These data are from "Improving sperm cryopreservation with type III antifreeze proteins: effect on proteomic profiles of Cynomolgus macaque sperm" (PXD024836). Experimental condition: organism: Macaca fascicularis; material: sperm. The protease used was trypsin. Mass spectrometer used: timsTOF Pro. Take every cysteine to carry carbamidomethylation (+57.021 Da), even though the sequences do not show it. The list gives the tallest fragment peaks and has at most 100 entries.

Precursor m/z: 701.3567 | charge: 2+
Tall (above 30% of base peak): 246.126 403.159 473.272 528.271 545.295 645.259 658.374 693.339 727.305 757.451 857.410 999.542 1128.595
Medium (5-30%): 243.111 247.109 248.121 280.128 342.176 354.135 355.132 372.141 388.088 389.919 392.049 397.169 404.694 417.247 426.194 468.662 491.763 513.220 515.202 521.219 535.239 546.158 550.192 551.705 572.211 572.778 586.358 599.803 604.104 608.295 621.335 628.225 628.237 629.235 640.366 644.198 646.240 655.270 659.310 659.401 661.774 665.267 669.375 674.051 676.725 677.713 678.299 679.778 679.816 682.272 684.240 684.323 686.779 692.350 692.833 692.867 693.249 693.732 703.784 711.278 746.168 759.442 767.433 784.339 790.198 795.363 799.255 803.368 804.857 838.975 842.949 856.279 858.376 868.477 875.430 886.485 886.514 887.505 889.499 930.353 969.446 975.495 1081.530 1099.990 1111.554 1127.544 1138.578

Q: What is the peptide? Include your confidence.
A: CIENQVLQLER
ID confidence: 99%

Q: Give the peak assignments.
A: 658.374 -> y5, 757.451 -> y6, 1128.595 -> y9, 545.295 -> y4, 999.542 -> y8, 857.410 -> b7, 403.159 -> b3, 246.126 -> a2, 727.305 -> b6-17, 528.271 -> y4-17, 645.259 -> b5, 692.350 -> precursor-18^2, 1111.554 -> y9-17, 491.763 -> y8-17^2, 417.247 -> y3, 628.237 -> b5-17, 621.335 -> y10^2, 692.833 -> precursor-17^2, 868.477 -> y7-17, 342.176 -> internal NQV, 640.366 -> y5-18, 1081.530 -> b9-17

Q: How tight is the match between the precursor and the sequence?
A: The error is -6.7 ppm relative to the theoretical m/z of 701.3614.